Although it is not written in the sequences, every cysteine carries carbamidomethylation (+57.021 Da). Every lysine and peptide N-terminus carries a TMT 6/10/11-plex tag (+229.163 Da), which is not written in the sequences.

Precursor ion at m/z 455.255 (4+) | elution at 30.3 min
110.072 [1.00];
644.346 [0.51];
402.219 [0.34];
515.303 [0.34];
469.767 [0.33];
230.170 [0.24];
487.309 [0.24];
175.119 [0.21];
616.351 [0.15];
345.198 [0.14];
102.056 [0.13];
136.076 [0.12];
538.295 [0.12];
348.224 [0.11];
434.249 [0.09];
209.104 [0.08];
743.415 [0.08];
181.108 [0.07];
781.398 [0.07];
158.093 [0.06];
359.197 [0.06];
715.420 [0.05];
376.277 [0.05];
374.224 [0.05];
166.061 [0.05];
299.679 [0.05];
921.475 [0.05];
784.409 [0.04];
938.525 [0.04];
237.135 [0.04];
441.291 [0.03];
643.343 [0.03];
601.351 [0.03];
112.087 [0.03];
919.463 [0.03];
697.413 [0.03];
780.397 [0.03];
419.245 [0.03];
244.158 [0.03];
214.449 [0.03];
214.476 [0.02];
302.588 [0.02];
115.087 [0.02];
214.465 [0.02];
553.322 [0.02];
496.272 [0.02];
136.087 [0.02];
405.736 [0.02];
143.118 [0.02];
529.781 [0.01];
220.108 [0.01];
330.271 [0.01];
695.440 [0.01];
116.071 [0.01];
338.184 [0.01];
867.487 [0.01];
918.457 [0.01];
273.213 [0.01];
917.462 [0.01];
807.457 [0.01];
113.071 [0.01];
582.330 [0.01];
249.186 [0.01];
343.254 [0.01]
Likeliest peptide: DGIEVHAGDKYR - 0.99
Modifications: only the fixed ones | Molecular formula: C74[13C]8H130N20[15N]2O24 | Calculated mass: 1816.9837 Da | Bond coverage: 11 of 11 | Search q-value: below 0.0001 | Source protein: Titin (Ttn, A2ASS6) | Location: 2216-2227 | Precursor neutral mass: 1816.991 Da | Residues the ladder does not order: none
Annotated peaks:
110.07,H immonium
644.35,b4+
402.22,b2+
515.30,b3+
469.77,y6++
230.17,tag ion
487.31,a3+
175.12,y1+
616.35,a4+
345.20,b1+
102.06,E immonium
136.08,Y immonium
538.30,y7++
348.22,y3++
434.25,y5++
209.10,internal HA
743.42,b5+
181.11,internal HA-CO
158.09,y1-NH3+
359.20,y7+++
715.42,a5+
374.22,a2+
938.53,y6+
237.14,internal VH
643.34,y9-H2O++
601.35,internal AGDK
112.09,R-NH3 immonium
405.74,y4++
529.78,y7-NH3++
695.44,y3+
338.18,y2+
867.49,y5+

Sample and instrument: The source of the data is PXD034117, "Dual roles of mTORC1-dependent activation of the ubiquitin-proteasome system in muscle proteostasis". This one is from Mus musculus. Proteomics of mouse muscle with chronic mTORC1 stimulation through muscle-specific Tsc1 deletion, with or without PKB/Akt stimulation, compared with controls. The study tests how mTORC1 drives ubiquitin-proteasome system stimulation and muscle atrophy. Sample details: material: skeletal muscle. Enzyme: trypsin. Spectra were acquired on Q Exactive HF.